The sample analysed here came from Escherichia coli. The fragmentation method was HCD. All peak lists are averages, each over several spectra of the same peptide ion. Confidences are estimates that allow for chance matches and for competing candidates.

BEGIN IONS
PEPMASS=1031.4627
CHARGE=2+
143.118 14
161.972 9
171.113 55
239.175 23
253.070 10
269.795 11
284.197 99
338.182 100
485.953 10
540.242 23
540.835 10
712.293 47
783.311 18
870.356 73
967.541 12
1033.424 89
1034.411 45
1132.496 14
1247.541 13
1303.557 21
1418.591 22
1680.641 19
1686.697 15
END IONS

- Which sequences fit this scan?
  VAIVTC(cam)DGNVYSAGDSDYR
Confidence: very high

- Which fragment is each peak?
  338.182  y2
284.197  b3
1033.424  y9
870.356  y8
171.113  b2
712.293  y6
1034.411  y9 iso1
540.242  y4
1418.591  y13
1303.557  y12
143.118  a2
1132.496  y10

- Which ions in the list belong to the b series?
  b2 and b3.